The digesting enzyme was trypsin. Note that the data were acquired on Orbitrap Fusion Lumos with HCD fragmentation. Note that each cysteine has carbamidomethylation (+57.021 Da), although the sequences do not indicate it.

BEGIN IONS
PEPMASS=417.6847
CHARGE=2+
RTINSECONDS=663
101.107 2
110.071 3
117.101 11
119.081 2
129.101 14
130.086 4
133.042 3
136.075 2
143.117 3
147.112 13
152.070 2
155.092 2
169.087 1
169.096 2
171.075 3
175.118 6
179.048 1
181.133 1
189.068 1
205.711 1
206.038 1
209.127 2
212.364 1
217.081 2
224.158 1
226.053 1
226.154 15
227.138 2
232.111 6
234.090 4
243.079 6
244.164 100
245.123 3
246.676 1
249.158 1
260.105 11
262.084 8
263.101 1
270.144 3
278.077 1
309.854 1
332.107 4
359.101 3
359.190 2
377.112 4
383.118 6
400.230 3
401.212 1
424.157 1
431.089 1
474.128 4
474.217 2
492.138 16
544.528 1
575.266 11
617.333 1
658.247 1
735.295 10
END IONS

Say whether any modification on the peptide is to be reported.
No, none to report.

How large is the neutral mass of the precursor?
833.355 Da, the result of (m/z minus 1.00728) times 2.

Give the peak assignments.
* 147.112 = y1+
* 244.164 = y2+
* 359.190 = y3+
* 474.217 = y4+
* 575.266 = y5+
* 735.295 = y6+
* 260.105 = b2+
* 129.101 = y1-H2O+
* 130.086 = y1-NH3+
* 226.154 = y2-H2O+
* 227.138 = y2-NH3+
* 232.111 = a2+
* 217.081 = int. TD
* 234.090 = int. CT-CO
* 262.084 = int. CT
* 332.107 = int. TDD
* 359.101 = int. CTD-H2O
* 377.112 = int. CTD
* 492.138 = int. CTDD
* 101.107 = Imm-K
* 133.042 = Imm-C(cam)

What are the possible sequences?
VCTDDPK, probability 99%

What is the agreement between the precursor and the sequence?
The m/z should be 417.6867 in theory, so the error is -4.9 ppm.